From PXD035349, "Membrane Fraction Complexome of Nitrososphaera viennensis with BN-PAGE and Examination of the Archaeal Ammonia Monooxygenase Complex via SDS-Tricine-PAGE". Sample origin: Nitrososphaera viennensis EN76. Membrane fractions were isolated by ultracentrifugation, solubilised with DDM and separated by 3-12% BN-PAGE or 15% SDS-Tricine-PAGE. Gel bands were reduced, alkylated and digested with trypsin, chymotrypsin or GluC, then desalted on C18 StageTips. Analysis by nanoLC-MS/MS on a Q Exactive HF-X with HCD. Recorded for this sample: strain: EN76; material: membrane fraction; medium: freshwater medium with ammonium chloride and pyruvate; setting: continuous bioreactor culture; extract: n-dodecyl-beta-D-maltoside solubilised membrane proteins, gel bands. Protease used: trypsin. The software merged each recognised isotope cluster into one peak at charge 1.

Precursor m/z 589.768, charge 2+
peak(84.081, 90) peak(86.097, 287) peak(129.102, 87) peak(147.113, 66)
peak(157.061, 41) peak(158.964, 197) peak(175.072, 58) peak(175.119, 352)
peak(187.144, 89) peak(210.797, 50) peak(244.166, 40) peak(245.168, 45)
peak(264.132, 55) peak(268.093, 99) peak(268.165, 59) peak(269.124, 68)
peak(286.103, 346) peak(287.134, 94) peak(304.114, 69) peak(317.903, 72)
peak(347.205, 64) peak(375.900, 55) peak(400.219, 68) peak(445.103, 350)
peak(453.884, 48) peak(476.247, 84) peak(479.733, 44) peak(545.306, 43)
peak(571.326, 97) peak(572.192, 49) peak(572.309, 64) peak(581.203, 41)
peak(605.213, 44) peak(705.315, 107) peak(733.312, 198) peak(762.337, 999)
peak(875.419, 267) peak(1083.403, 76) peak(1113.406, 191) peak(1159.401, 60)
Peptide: DSTLGNDEATR
Match probability: 0.99
Monoisotopic mass: 1177.5211 Da
Share of listed intensity explained: 53%
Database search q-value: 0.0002
Species: Nitrososphaera viennensis
Order not shown by the fragments: D1-T3, N6-D7, A9-T10
Fragment matches: 175.119 y1; 347.205 y3; 476.247 y4; 705.315 y6; 762.337 y7; 875.419 y8; 304.114 b3; 287.134 y5-H2O 2+; 479.733 y9-H2O 2+; 286.103 b3-H2O; 175.072 a2; 86.097 L/I immonium